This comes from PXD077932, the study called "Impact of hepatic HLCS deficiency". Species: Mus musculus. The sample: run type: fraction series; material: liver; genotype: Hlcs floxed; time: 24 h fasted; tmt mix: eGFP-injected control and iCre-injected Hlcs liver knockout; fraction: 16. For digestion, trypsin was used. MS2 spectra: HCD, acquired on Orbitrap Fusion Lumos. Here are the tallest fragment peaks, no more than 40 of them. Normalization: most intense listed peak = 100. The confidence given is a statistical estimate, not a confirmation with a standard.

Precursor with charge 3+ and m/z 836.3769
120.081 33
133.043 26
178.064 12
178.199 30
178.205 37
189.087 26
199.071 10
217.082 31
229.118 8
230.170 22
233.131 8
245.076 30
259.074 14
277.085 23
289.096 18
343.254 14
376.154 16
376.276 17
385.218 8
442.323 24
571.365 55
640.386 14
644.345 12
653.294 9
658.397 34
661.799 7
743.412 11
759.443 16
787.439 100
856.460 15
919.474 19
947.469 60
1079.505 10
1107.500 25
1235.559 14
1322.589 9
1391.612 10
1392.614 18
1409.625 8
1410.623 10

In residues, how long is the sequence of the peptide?
19 residues.

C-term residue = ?
It is aspartate (D).

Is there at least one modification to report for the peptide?
Yes. Mods: a TMT 6/10/11-plex tag on the N-terminus, carbamidomethylation on C6, carbamidomethylation on C7 and oxidation on M14.

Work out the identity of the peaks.
120.08 = imm(F) | 133.04 = imm(C(cam)) | 189.09 = ES-CO internal | 199.07 = ES-H2O internal | 217.08 = ES internal | 229.12 = VE internal | 230.17 = whole tag | 245.08 = y2-H2O | 259.07 = EM(+15.99)-H2O internal | 277.09 = EM(+15.99) internal | 289.10 = C(+57.02)Q internal | 343.25 = b1 | 376.15 = VEM(+15.99) internal | 442.32 = b2 | 571.37 = b3 | 640.39 = b4-H2O | 658.40 = b4 | 759.44 = a5 | 787.44 = b5 | 919.47 = a6 | 947.47 = b6 | 1079.51 = a7 | 1107.50 = b7 | 1235.56 = b8 | 1322.59 = b9 | 1391.61 = b10-H2O | 1409.63 = b10 | 1410.62 = b10 isotope

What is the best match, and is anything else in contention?
1. (+229.16)-LVESEC(+57.02)C(+57.02)QSSLVEM(+15.99)IFSED, very high

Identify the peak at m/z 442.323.
The ion at m/z 442.323 is b2, corresponding to the first 2 residues (LV), charge 1+.

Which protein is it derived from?
Thioredoxin domain-containing protein 17 (Txndc17, Q9CQM5), residues 105 to 123.

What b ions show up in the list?
b1, b2, b3, b4, b5, b6, b7, b8, b9 and b10.